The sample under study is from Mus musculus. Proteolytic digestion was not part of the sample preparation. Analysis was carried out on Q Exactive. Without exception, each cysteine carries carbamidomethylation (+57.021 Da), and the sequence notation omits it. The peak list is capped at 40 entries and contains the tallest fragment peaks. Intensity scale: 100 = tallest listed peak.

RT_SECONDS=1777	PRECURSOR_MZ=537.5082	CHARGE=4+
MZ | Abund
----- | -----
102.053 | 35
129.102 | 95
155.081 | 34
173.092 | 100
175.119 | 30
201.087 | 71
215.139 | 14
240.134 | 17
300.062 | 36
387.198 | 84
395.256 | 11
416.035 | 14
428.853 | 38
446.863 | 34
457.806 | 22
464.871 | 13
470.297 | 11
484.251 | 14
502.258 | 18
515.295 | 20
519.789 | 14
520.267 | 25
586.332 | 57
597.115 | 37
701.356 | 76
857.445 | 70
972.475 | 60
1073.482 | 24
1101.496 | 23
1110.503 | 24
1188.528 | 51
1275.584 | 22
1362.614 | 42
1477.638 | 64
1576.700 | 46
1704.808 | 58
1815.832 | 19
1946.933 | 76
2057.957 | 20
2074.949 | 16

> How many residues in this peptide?
20 residues in total.

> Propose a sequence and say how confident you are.
* AELEKVDSSSEDGVDAKPDR: high

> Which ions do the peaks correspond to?
173.092 is a2; 387.198 is y3; 1946.933 is y18; 701.356 is y6; 201.087 is b2; 857.445 is y8; 1477.638 is y14; 972.475 is y9; 1704.808 is y16; 586.332 is y5; 1576.700 is y15; 1362.614 is y13; 102.053 is imm. E; 175.119 is y1; 1275.584 is y12; 515.295 is y4; 2057.957 is y19-H2O; 1815.832 is y17-H2O; 470.297 is internal LEKV